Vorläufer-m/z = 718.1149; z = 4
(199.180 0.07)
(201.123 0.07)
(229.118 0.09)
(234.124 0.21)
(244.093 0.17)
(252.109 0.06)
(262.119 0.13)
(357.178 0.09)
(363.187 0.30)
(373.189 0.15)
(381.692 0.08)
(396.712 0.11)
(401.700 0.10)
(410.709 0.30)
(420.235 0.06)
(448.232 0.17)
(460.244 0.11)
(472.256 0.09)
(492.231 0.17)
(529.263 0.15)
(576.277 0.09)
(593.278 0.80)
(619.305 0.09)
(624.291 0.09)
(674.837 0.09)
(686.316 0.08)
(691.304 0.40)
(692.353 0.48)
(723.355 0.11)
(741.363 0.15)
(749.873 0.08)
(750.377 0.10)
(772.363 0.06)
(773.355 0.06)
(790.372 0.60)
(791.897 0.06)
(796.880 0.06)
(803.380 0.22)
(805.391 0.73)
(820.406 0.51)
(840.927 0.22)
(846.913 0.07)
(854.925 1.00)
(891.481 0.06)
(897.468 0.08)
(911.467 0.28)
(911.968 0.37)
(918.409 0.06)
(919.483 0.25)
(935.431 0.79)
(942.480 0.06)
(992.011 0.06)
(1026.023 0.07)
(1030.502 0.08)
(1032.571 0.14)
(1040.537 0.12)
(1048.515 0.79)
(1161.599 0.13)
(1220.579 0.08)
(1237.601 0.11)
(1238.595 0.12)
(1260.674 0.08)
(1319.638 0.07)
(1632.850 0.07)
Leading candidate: NFKGEDVPVGGHPFQVIIDQVTESEK [0.99]
Modified residues: none
Monoisotopic mass: 2868.4294 Da
Precursor error: +0.4 ppm
Matched intensity: 79%
Cleavages seen: 16 of 25
Species: Entamoeba histolytica
Precursor neutral mass: 2868.430 Da
Order not fixed by the main ion series: N1-F2, K3-E5, G10-H12, P13-F14, Q20-V21, S24-K26
Explained peaks:
(199.180 0.07) (unknown)
(201.123 0.07) (int(VT))
(229.118 0.09) (int(ID))
(234.124 0.21) (a2)
(244.093 0.17) (int(DQ))
(252.109 0.06) (int(GGH))
(262.119 0.13) (b2)
(357.178 0.09) (int(IDQ))
(363.187 0.30) (y3)
(373.189 0.15) (b3-NH3)
(381.692 0.08) (unknown)
(396.712 0.11) (unknown)
(401.700 0.10) (y7-H2O(2+))
(410.709 0.30) (y7(2+))
(420.235 0.06) (unknown)
(448.232 0.17) (int(PVGGH))
(460.244 0.11) (unknown)
(472.256 0.09) (int(PFQV))
(492.231 0.17) (y4)
(529.263 0.15) (unknown)
(576.277 0.09) (b5)
(593.278 0.80) (y5)
(619.305 0.09) (b12(2+))
(624.291 0.09) (unknown)
(674.837 0.09) (unknown)
(686.316 0.08) (unknown)
(691.304 0.40) (b6)
(692.353 0.48) (unknown)
(723.355 0.11) (unknown)
(741.363 0.15) (b14(2+))
(749.873 0.08) (unknown)
(750.377 0.10) (unknown)
(772.363 0.06) (b7-H2O)
(773.355 0.06) (unknown)
(790.372 0.60) (b7)
(791.897 0.06) (unknown)
(796.880 0.06) (b15-NH3(2+))
(803.380 0.22) (y7-NH3)
(805.391 0.73) (b15(2+))
(820.406 0.51) (y7)
(840.927 0.22) (unknown)
(846.913 0.07) (unknown)
(854.925 1.00) (b16(2+))
(891.481 0.06) (unknown)
(897.468 0.08) (unknown)
(911.467 0.28) (b17(2+))
(911.968 0.37) (b17(2+) 13C)
(918.409 0.06) (y8-NH3)
(919.483 0.25) (unknown)
(935.431 0.79) (y8)
(942.480 0.06) (y17(2+))
(992.011 0.06) (y18(2+))
(1026.023 0.07) (unknown)
(1030.502 0.08) (y9-H2O)
(1032.571 0.14) (unknown)
(1040.537 0.12) (y19(2+))
(1048.515 0.79) (y9)
(1161.599 0.13) (y10)
(1220.579 0.08) (b12-NH3)
(1237.601 0.11) (b12)
(1238.595 0.12) (b12 13C)
(1260.674 0.08) (y11)
(1319.638 0.07) (unknown)
(1632.850 0.07) (y14)

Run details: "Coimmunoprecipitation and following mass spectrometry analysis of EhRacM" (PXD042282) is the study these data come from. Material from Entamoeba histolytica HM-1:IMSS was analysed. The study asks which proteins bind the Rho small GTPase EhRacM, a negative regulator of macropinocytosis in Entamoeba histolytica. HA-tagged EhRacM and an empty HA vector (mock) were expressed in trophozoites, crosslinked, and immunoprecipitated with anti-HA. Three independent co-IP pairs were analysed by shotgun proteomics. Digest: trypsin. Which instrument? Orbitrap Fusion Lumos.